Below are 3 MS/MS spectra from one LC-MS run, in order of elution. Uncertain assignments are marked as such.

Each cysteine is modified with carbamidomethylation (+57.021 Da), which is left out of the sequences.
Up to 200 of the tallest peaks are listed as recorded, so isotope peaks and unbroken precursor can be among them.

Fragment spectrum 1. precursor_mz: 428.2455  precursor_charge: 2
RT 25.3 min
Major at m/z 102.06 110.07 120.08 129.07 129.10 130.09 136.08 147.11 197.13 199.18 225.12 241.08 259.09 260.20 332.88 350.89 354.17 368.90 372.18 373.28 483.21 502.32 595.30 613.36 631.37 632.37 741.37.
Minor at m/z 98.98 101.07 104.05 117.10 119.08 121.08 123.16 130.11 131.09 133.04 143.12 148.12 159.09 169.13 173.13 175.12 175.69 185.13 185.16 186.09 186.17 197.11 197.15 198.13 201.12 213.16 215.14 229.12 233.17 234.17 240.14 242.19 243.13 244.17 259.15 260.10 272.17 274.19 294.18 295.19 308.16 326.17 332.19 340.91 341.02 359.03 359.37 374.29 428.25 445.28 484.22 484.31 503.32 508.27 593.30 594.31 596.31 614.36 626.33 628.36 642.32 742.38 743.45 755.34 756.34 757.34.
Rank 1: [-17.0265]-QLELEIK
Posterior probability: 0.15
Competing matches: [-17.0265]-QIEIELK, probability 0.15; [-17.0265]-QLELELK, probability 0.15
Identified fragments, taking the likeliest candidate:
- 101.07: Imm-Q
- 102.06: Imm-E
- 129.10: y1-H2O+
- 130.09: y1-NH3+
- 130.11: y1-H2O+ isotope
- 131.09: y1-NH3+ isotope
- 147.11: y1+
- 148.12: y1+ isotope
- 197.13: a2+
- 198.13: a2+ isotope
- 215.14: int(LE-CO)
- 225.12: b2+
- 242.19: y2-H2O+
- 243.13: int(LE)
- 260.20: y2+
- 326.17: a3+
- 354.17: b3+
- 372.18: int(ELE)
- 428.25: p++
- 484.31: y4-H2O+
- 502.32: y4+
- 503.32: y4+ isotope
- 613.36: y5-H2O+
- 614.36: y5-H2O+ isotope
- 631.37: y5+
- 632.37: y5+ isotope

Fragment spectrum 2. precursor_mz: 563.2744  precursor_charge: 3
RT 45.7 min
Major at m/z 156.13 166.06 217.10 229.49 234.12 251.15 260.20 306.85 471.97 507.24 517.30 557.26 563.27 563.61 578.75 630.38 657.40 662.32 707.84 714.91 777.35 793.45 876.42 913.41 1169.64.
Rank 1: unknown

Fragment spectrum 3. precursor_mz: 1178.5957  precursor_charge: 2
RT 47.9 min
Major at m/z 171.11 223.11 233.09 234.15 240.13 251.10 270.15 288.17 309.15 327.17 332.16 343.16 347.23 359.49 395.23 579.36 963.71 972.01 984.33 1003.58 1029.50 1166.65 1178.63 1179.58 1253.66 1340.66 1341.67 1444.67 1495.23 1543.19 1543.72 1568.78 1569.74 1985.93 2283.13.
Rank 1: GSLLGCSIDISSVLDMEAITFK
Posterior probability: 0.90
Competing matches: none found
Identified fragments:
- 240.13: b3-H2O+
- 395.23: y3+
- 579.36: y5+
- 1253.66: y11+
- 1340.66: y12+
- 1341.67: y12+ isotope
- 1568.78: y14+
- 1985.93: y18+

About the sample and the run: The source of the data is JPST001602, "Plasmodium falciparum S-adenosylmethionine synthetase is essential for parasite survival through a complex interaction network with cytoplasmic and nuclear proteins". The peptides result from digestion with trypsin. Fragmentation was carried out by HCD.